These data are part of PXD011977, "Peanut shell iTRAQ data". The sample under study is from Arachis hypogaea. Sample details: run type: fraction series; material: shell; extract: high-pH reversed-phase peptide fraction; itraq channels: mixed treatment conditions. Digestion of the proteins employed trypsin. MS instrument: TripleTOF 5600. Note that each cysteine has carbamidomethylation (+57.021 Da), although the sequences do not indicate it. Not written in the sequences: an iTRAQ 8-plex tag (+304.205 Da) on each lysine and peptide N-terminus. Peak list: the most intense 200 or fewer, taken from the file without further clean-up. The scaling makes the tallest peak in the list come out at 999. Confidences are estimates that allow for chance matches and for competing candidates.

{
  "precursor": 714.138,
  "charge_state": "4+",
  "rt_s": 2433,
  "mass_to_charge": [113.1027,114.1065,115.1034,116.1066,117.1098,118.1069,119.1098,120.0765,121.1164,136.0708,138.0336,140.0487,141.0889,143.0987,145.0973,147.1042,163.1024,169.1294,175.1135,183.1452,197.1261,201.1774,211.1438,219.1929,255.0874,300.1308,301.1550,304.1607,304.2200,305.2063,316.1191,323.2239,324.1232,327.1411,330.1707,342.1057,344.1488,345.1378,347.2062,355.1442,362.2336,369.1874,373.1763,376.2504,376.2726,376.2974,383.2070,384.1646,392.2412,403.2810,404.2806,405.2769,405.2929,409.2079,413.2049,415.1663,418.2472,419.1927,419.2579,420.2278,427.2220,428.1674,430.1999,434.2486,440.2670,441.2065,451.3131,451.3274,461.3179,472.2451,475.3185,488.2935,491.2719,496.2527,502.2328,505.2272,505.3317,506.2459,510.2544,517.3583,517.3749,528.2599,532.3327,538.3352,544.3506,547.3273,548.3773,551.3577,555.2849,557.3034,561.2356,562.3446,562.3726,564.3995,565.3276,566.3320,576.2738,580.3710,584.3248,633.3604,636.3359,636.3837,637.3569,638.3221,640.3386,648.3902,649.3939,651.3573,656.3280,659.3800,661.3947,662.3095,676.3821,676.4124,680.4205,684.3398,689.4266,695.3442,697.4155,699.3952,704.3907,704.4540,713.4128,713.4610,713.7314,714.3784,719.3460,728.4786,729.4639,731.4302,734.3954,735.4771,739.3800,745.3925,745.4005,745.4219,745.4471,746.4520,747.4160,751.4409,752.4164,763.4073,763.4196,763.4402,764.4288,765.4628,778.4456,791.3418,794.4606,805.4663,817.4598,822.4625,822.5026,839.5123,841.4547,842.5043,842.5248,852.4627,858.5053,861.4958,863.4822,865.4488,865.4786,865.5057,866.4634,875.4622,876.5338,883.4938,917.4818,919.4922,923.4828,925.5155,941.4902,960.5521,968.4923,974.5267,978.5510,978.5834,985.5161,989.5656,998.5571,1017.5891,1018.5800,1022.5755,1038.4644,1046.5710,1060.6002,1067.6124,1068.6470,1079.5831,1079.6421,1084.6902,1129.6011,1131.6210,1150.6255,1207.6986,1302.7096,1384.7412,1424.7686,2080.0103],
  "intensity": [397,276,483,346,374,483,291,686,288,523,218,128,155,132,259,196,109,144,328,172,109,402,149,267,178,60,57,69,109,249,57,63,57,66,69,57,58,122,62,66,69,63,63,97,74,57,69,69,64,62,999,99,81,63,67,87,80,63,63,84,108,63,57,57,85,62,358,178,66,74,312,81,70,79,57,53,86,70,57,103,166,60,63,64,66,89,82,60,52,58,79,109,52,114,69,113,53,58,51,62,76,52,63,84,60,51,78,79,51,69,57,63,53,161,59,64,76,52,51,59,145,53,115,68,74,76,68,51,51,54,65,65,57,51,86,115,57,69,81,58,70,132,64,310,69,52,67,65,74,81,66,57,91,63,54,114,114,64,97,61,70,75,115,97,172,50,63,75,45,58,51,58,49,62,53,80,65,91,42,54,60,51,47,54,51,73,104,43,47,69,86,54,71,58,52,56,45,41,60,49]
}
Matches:
- VASNSIDSAAPLSEQTLTQAFATAR [90%]
Monoisotopic mass: 2852.4823 Da
Cleavages seen: 11 of 24
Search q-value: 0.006
Ion assignments:
| m/z | ion |
|---|---|
| 113.1027 | reporter ion |
| 114.1065 | reporter ion |
| 115.1034 | reporter ion |
| 116.1066 | reporter ion |
| 117.1098 | reporter ion |
| 118.1069 | reporter ion |
| 119.1098 | reporter ion |
| 121.1164 | reporter ion |
| 330.1707 | y3-NH3 |
| 347.2062 | y3 |
| 404.2806 | b1 |
| 418.2472 | y4 |
| 475.3185 | b2 |
| 562.3446 | b3 |
| 636.3359 | y6 |
| 676.3821 | b4 |
| 745.4219 | b5-H2O |
| 763.4402 | b5 |
| 858.5053 | b6-H2O |
| 865.4488 | y8 |
| 923.4828 | y18-NH3 2+ |
| 974.5267 | b7-NH3 |
| 978.5510 | y9 |
| 1079.5831 | y10 |